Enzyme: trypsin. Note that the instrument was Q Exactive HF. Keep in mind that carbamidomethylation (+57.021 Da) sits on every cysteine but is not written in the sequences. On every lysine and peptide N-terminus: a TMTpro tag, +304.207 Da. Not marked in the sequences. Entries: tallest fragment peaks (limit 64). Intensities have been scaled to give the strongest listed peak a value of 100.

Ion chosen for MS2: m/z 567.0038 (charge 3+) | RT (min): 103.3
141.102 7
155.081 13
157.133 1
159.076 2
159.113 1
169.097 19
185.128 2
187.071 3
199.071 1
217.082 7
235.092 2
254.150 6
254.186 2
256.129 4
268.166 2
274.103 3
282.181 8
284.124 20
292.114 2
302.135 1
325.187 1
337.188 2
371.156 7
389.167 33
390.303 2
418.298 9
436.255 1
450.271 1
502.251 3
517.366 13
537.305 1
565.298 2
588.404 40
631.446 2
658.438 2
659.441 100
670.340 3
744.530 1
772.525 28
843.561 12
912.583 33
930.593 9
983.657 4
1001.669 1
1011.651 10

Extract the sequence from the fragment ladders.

Precursor m/z 567.0038 at 3+ works out to 1697.990 Da neutral mass.

y-ion series, C-terminus onward, starting at 19.018 (water plus a proton):
y2 235.092: +216.074 = possibly D + T, or E + S (order not shown)
y3 292.114: +57.022 = G
y4 389.167: +97.053 = P
y5 502.251: +113.084 = L/I
y7 670.340: +168.089 = possibly A + P (order not shown)
Beyond the last y ion, up to the whole peptide (MH+): 1028.66 = residues not identified by this step

b ions, from the N-terminus, starting at a proton (1.007):
b1 418.298: +417.291 = L/I with the terminal +304.21
b2 517.366: +99.068 = V
b3 588.404: +71.038 = A
b4 659.441: +71.037 = A
b5 772.525: +113.084 = L/I
b6 843.561: +71.036 = A
b7 930.593: +87.032 = S

Given the precursor mass, the b ion at 930.593 and the y ion at 670.340 break bonds that are 99.07 apart: V

From these steps alone: LVAALASV[gap 168.089]LPG[gap 216.074]. Read L as L or I.

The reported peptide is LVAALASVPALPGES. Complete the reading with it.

168.089 = PA (calculated 168.090)
216.074 = ES (calculated 216.075)
Total: 1697.989 Da calculated, 1697.990 Da from the precursor.

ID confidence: confident, 99%
Fragment assignments:
mz,ion
141.102,int PA-CO
155.081,int PG
157.133,int AL-CO
159.076,int AS
169.097,int PA
185.128,int AL
187.071,int GE
217.082,y2-H2O
235.092,y2
268.166,int VPA
274.103,y3-H2O
282.181,int PAL
284.124,int PGE
292.114,y3
371.156,y4-H2O
389.167,y4
390.303,a1
418.298,b1
436.255,int PALPG
502.251,y5
517.366,b2
565.298,int PALPGE
588.404,b3
631.446,a4
659.441,b4
670.340,y7
744.530,a5
772.525,b5
843.561,b6
912.583,b7-H2O
930.593,b7
1011.651,b8-H2O